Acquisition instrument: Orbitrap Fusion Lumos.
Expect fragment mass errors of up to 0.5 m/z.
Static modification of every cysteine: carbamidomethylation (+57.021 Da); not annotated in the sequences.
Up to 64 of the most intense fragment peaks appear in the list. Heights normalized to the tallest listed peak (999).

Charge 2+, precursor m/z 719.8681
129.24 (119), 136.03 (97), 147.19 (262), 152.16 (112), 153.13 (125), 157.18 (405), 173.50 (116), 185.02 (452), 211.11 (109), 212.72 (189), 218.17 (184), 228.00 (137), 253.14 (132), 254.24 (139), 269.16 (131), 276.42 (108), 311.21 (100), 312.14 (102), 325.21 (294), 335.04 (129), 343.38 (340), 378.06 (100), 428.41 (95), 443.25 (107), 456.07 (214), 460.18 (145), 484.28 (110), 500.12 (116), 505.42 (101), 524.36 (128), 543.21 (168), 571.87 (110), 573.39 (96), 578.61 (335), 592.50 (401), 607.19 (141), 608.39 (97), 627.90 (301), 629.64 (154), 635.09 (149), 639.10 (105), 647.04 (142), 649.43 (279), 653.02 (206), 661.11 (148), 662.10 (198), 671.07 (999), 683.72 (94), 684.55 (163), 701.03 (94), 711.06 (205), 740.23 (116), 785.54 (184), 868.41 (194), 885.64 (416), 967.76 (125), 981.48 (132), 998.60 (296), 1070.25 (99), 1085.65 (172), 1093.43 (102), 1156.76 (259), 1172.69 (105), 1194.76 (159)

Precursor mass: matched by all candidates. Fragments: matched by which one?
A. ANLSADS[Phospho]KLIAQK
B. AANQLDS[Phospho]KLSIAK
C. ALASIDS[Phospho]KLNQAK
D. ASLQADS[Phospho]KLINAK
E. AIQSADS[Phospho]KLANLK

It is C, ALASIDS[Phospho]KLNQAK. How many b and y ions does each candidate match? 5 for A, 4 for B, 14 for C, 6 for D and 7 for E.

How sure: 99%
Marked peaks: 147.19 y1+, 157.18 a2+, 185.02 b2+, 218.17 y2+, 325.21 b4-H2O+, 343.38 b4+, 428.41 a5+, 443.25 y4-NH3+ or y8-H3PO4++, 460.18 y4+, 573.39 y5+, 592.50 y10++, 627.90 y11++, 671.07 prec-H3PO4++, 684.55 y12++ or y6-NH3+, 711.06 prec-H2O++, 868.41 y7+, 885.64 y8-H3PO4+, 998.60 y9-H3PO4+, 1085.65 y10-H3PO4+, 1093.43 b10+, 1156.76 y11-H3PO4+, 1194.76 b12-H3PO4+